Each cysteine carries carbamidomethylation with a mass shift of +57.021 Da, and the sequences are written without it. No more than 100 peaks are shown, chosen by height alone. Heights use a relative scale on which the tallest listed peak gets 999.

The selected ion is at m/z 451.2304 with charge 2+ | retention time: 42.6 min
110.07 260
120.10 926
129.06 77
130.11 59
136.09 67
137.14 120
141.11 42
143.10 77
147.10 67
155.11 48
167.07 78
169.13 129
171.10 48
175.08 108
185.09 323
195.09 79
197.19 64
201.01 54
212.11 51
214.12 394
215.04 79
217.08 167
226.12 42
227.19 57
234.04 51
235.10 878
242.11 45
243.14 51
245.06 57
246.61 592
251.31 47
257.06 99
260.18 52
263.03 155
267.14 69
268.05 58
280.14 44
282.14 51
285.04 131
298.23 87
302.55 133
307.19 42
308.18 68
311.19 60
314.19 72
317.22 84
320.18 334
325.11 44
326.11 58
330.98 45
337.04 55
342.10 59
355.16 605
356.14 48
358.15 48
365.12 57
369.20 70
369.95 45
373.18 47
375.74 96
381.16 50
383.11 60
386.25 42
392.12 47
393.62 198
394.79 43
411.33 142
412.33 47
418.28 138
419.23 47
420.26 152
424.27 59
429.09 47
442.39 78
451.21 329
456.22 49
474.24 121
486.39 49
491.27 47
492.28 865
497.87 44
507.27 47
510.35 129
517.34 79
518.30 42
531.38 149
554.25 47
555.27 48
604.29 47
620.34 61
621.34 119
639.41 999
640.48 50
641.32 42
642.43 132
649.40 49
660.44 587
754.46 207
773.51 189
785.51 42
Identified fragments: 185.09 y1 +R(+10), 298.23 y2 +L, 355.16 y3 +G, 492.28 y4 +H, 246.61 y4^2, 639.41 y5 +F, 320.18 y5^2, 393.62 y6^2 +F, 263.03 b2 +DF, 604.29 b5 +FHG, 167.07 y1-18, 280.14 y2-18, 474.24 y4-18, 621.34 y5-18, 245.06 b2-18, 392.12 b3-18, 235.10 a2, 110.07 immonium H, 120.10 immonium F, 356.14 y3 iso1, 640.48 y5 iso1
Shortlist:
1) DFFHGLR(+10) [very strong]
Chemical formula: C36[13C]6H58N8[15N]4O10
Theoretical neutral mass: 900.4482 Da
Precursor error: -2.1 ppm
Matched intensity: 50%
Cleavages seen: 6 of 6
Protein: RNA-binding protein 12 (RBM12, Q9NTZ6)
Protein's organism: Homo sapiens

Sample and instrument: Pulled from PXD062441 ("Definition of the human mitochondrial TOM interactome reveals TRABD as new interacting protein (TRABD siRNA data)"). The specimen is from Homo sapiens. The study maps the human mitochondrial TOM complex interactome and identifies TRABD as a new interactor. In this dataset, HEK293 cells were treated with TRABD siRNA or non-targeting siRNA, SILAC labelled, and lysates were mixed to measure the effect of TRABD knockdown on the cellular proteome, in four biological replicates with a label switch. Conditions of this sample: strain: HEK293 Flp-In T-REx; material: whole cell lysate; medium: SILAC DMEM high glucose with 10% dialyzed FBS; time: 72 h after siRNA transfection; silac mix: TRABD siRNA versus non-targeting siRNA. The protein sample was treated with trypsin for digestion. These are HCD spectra acquired on Orbitrap Ascend. Fragment m/z values are accurate only to about 0.5.